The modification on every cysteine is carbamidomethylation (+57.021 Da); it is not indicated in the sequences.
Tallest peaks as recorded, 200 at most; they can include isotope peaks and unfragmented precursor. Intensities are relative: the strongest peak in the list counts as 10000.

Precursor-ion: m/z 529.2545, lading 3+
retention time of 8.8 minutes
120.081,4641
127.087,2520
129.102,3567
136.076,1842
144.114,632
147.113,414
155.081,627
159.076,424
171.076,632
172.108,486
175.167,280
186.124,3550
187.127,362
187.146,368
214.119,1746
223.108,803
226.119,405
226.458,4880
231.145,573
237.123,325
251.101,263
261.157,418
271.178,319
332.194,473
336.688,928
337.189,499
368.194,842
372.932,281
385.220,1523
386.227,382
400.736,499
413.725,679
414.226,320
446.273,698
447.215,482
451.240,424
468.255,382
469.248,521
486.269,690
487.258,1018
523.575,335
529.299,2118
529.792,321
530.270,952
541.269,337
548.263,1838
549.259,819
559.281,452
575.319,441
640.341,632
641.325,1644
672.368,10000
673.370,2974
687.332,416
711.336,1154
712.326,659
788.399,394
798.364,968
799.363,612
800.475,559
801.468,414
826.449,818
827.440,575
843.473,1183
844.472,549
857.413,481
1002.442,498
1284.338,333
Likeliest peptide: KTGQ[+0.9840]APGFSYTDANK (moderate, 70%)
Peak annotations: 120.081 = imm(F), 129.102 = y1-H2O, 136.076 = imm(Y), 548.263 = y5, 641.325 = b7, 711.336 = y6, 487.258 = b5, 798.364 = y7, 799.363 = y7 iso1, 469.248 = b5-H2O, 1002.442 = y9, 447.215 = y4, 857.413 = b9-H2O, 332.194 = y3, 261.157 = y2, 147.113 = y1, 226.119 = internal APG, 788.399 = b8, 523.575 = prec-NH3 3+

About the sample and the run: Source species: Homo sapiens. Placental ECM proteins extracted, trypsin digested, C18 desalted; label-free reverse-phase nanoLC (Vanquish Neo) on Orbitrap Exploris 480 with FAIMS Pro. The proteins underwent trypsin digestion. The instrument used was Orbitrap Exploris 480.